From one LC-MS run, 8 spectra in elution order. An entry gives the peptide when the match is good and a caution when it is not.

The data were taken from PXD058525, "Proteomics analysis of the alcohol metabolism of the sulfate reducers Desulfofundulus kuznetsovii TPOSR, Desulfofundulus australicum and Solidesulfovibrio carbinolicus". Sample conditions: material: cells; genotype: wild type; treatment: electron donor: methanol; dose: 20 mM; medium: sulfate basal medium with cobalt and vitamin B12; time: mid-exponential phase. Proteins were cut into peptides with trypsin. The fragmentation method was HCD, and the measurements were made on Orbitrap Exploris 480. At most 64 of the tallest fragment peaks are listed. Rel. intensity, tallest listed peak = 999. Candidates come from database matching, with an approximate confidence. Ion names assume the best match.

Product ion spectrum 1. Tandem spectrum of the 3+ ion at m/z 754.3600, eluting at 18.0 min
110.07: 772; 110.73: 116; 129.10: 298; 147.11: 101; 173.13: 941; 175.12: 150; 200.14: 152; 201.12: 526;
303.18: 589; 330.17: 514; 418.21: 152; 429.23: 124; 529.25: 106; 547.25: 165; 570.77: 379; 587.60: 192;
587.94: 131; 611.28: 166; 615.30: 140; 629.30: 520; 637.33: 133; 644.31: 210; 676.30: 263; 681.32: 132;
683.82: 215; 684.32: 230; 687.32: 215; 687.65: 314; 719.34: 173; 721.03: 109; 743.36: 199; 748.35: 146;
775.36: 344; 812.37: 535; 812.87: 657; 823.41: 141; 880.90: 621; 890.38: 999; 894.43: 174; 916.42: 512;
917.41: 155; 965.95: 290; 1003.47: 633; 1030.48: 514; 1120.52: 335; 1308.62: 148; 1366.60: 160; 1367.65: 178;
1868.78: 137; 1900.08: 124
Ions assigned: 175.12 -> y1 +R, 303.18 -> y3 +GA, 418.21 -> y4 +D, 547.25 -> y5 +E, 676.30 -> y6 +E, 775.36 -> y7 +V, 890.38 -> y8 +D, 1003.47 -> y9 +L, 570.77 -> y10^2+ +H, 683.82 -> y12^2+ +PE, 719.34 -> y13^2+ +A, 812.37 -> y15^2+ +GE, 880.90 -> y16^2+ +H, 916.42 -> y17^2+ +A, 965.95 -> y18^2+ +V, 644.31 -> y18^3+, 1030.48 -> y19^2+ +E, 687.32 -> y19^3+, 201.12 -> b2 +TV, 330.17 -> b3 +E, 429.23 -> b4 +V, 637.33 -> b6 +AH, 823.41 -> b8 +GE, 894.43 -> b9 +A, 1120.52 -> b11 +PE, 629.30 -> b12^2+ +H, 743.36 -> b14^2+ +LD, 173.13 -> a2, 748.35 -> p-17^3+, 110.07 -> imm. H, 684.32 -> y12^2+ isotope, 687.65 -> y19^3+ isotope, 812.87 -> y15^2+ isotope
Best match: TVEVAHGEAPEHLDVEEDGAR selected as M+1
Reliability: 0.99
Theoretical neutral mass: 2259.0404 Da
Matched intensity: 83%
Bond coverage: 16 of 20
Precursor neutral mass: 2260.058 Da (M+1 peak)

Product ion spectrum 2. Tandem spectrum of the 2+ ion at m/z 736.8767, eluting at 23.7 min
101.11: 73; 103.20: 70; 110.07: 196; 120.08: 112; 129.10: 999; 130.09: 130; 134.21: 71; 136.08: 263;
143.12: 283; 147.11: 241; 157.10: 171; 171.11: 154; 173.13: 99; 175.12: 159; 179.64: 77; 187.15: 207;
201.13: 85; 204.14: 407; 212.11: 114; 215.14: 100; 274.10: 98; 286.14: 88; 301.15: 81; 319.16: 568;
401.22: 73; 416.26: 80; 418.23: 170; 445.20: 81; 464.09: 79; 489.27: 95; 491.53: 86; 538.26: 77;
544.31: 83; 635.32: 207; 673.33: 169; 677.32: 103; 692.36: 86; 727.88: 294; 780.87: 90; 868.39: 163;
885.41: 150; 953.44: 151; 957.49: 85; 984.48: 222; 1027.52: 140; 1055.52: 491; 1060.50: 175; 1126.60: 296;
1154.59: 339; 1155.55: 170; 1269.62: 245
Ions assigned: 147.11 -> y1 +K, 204.14 -> y2 +G, 319.16 -> y3 +N[Deamidated], 418.23 -> y4 +V, 489.27 -> y5 +A, 635.32 -> b5, 885.41 -> b7 +YS, 984.48 -> b8 +V, 1055.52 -> b9 +A, 1154.59 -> b10 +V, 1269.62 -> b11 +N[Deamidated], 129.10 -> y1-18, 130.09 -> y1-17, 868.39 -> b7-17, 1027.52 -> a9, 1126.60 -> a10, 727.88 -> p-18^2+, 143.12 -> int VA-28, 171.11 -> int VA, 173.13 -> int SL-28, 201.13 -> int SL, 286.14 -> int AVN[Deamidated], 101.11 -> imm. K, 136.08 -> imm. Y
Best match: RSLYDYSVAVN[Deamidated]GK
Reliability: 0.99
Theoretical neutral mass: 1471.7307 Da
Matched intensity: 67%
Bond coverage: 7 of 12
Precursor neutral mass: 1471.739 Da

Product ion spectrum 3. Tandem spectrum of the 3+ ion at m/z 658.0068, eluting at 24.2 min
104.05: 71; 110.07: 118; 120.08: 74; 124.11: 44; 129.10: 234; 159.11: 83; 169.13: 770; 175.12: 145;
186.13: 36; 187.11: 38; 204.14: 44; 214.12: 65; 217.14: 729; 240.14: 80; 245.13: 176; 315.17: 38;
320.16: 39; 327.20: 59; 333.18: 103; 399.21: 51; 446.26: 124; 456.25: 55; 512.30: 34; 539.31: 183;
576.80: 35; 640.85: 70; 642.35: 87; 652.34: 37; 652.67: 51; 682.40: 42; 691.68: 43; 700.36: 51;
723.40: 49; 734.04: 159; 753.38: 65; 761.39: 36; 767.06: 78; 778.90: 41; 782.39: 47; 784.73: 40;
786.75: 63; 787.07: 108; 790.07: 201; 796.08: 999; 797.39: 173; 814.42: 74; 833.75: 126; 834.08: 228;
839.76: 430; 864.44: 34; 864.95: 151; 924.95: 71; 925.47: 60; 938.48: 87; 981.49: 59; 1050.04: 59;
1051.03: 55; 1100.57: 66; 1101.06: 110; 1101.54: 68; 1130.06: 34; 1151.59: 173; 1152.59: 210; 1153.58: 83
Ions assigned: 175.12 -> y1 +R, 399.21 -> y3 +HS, 512.30 -> y4 +I, 682.40 -> y6 +GL, 925.47 -> y8 +NE, 1151.59 -> y10 +PE, 864.44 -> y15^2+, 245.13 -> b2 +PF, 217.14 -> a2, 652.34 -> p-17^3+, 320.16 -> int FTA, 110.07 -> imm. H, 120.08 -> imm. F, 652.67 -> p-17^3+ isotope, 1152.59 -> y10 isotope
Best match: PFTAFEKPENEGLIHSR
Reliability: 0.80
Also possible: anything else, 0.20
Precursor neutral mass: 1970.999 Da

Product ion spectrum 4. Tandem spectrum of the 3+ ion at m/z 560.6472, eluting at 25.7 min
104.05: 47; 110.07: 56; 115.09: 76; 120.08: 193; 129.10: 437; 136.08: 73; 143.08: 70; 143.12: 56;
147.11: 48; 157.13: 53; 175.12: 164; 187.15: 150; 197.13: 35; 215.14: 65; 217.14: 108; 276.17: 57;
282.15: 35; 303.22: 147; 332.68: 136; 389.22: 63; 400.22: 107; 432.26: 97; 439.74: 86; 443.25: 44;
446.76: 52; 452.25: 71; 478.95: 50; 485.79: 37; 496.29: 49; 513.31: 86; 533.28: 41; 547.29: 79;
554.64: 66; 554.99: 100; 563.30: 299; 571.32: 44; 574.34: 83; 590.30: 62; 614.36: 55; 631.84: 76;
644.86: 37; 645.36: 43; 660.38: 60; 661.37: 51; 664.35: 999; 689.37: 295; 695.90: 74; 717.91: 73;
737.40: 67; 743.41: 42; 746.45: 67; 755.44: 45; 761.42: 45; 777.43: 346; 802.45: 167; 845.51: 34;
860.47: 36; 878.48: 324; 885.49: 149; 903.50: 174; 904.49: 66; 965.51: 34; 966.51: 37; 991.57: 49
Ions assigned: 175.12 -> y1 +R, 303.22 -> y2 +K, 432.26 -> y3 +E, 563.30 -> y4 +M, 282.15 -> y4^2+, 664.35 -> y5 +T, 332.68 -> y5^2+, 777.43 -> y6 +I, 389.22 -> y6^2+, 878.48 -> y7 +T, 439.74 -> y7^2+, 991.57 -> y8 +L, 496.29 -> y8^2+, 574.34 -> y10^2+ +GV, 631.84 -> y11^2+ +N[Deamidated], 695.90 -> y12^2+ +K, 143.08 -> b2 +AA, 590.30 -> b6, 689.37 -> b7 +V, 802.45 -> b8 +L, 903.50 -> b9 +T, 452.25 -> b9^2+, 860.47 -> y7-18, 885.49 -> b9-18, 443.25 -> b9-18^2+, 115.09 -> a2, 661.37 -> a7, 554.64 -> p-18^3+, 187.15 -> int LT-28, 197.13 -> int LT-18, 215.14 -> int LT, 276.17 -> int FK, 400.22 -> int KN[Deamidated]GV, 104.05 -> imm. M, 120.08 -> imm. F
Best match: AAFKN[Deamidated]GVLTITMEKR
Reliability: 0.99
Theoretical neutral mass: 1678.9076 Da
Matched intensity: 71%
Bond coverage: 13 of 14
Precursor neutral mass: 1678.920 Da

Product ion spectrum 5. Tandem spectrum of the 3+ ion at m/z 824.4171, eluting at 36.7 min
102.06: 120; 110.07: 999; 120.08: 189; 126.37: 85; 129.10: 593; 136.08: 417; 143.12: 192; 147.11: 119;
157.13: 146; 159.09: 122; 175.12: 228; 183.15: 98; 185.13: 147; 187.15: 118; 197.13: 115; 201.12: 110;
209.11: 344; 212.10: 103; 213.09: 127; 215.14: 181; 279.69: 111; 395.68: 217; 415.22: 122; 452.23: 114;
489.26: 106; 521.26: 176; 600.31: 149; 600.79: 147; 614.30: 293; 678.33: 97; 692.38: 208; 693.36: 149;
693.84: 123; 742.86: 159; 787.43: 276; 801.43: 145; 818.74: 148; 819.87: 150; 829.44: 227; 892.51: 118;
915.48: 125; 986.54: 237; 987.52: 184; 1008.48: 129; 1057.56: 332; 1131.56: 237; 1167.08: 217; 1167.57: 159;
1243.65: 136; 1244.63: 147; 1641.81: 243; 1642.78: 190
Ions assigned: 175.12 -> y1 +R, 489.26 -> y3 +WQ, 787.43 -> y6 +NAL, 915.48 -> y7 +Q, 986.54 -> y8 +A, 1057.56 -> y9 +A, 1243.65 -> y10 +W, 1641.81 -> y13 +PDW, 1131.56 -> y19^2+, 1167.08 -> y20^2+ +A, 209.11 -> b2 +HA, 692.38 -> b7, 829.44 -> b8 +H, 415.22 -> b8^2+, 521.26 -> b10^2+ +PD, 614.30 -> b11^2+ +W, 742.86 -> b13^2+ +WA, 801.43 -> a8, 157.13 -> int AL-28, 185.13 -> int AL, 213.09 -> int PD, 102.06 -> imm. E, 110.07 -> imm. H, 159.09 -> imm. W
Best match: HAAELGLHPDWWAAQNALWQR selected as M+1
Reliability: 0.99
Theoretical neutral mass: 2469.2090 Da
Matched intensity: 54%
Bond coverage: 12 of 20
Precursor neutral mass: 2470.229 Da (M+1 peak)

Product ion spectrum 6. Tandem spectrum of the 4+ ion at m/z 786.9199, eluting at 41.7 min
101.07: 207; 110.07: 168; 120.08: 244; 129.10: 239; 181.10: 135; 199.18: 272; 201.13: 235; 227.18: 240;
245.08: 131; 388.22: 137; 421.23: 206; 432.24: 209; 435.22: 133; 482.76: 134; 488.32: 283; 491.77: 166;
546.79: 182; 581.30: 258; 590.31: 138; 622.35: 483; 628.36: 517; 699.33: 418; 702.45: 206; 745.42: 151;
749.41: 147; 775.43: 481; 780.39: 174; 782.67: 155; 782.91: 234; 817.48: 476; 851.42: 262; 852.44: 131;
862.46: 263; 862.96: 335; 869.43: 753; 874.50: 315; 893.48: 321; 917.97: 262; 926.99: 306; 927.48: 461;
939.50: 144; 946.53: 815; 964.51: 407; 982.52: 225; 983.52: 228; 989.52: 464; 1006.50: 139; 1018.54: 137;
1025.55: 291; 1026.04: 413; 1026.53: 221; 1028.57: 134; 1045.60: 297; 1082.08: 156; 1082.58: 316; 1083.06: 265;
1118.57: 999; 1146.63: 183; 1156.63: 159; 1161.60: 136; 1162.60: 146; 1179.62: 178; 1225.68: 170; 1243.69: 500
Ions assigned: 421.23 -> y3 +HHK, 699.33 -> y5 +YD, 869.43 -> y7 +GI, 435.22 -> y7^2+, 982.52 -> y8 +I, 491.77 -> y8^2+, 862.46 -> y15^2+, 926.99 -> y16^2+ +E, 983.52 -> y17^2+ +L, 227.18 -> b2 +IL, 780.39 -> b7, 893.48 -> b8 +L, 964.51 -> b9 +A, 482.76 -> b9^2+, 546.79 -> b10^2+ +Q, 1179.62 -> b11 +S, 590.31 -> b11^2+, 1025.55 -> b19^2+, 1082.08 -> b20^2+ +L, 129.10 -> y1-18, 851.42 -> y7-18, 917.97 -> y16-18^2+, 1018.54 -> y18-17^2+, 1082.58 -> y19-17^2+, 1161.60 -> b11-18, 1162.60 -> b11-17, 581.30 -> b11-18^2+, 199.18 -> a2, 782.67 -> p-17^4+, 101.07 -> imm. Q, 110.07 -> imm. H, 862.96 -> y15^2+ isotope, 1026.04 -> b19^2+ isotope
Best match: ILVDHSDLAQSLENLSKGELIGIYDHHK
Reliability: 0.90
Theoretical neutral mass: 3143.6251 Da
Matched intensity: 46%
Bond coverage: 13 of 27
Precursor neutral mass: 3143.650 Da
Specificity: one end was not made by the enzyme

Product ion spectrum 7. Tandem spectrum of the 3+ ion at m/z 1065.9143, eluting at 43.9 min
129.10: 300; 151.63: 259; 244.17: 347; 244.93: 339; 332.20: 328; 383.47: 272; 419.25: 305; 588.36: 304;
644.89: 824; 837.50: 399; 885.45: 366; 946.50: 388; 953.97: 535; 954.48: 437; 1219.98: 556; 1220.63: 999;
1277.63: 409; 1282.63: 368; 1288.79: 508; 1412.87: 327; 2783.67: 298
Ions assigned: 332.20 -> y3 +QGK, 946.50 -> y9, 953.97 -> y18^2+, 837.50 -> b8, 419.25 -> b8^2+, 588.36 -> b11^2+ +PLQ, 1288.79 -> b12 +L, 644.89 -> b12^2+, 129.10 -> y1-18, 1220.63 -> y23-17^2+
Best match: DRLGAKPVPLQLPIGSEDNFTGVVDMIQGK selected as M+1
Reliability: 0.60
Also possible: anything else, 0.40
Precursor neutral mass: 3194.721 Da (M+1 peak)

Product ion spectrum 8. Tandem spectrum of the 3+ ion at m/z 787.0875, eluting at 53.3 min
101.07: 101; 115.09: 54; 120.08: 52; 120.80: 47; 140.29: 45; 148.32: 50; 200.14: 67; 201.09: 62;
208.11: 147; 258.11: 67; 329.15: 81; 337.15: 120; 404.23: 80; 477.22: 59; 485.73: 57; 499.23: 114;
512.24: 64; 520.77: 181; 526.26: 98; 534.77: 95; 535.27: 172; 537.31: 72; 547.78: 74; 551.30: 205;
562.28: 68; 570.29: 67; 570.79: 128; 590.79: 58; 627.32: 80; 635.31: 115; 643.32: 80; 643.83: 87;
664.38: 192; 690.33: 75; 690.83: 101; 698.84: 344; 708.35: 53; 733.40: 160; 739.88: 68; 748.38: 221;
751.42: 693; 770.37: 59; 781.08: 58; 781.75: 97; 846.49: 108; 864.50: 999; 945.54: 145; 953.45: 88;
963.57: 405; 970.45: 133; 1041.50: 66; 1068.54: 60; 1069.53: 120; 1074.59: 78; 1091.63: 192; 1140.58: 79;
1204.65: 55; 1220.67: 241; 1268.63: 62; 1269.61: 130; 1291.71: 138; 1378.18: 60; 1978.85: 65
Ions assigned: none
Best match: unknown
Precursor neutral mass: 2358.241 Da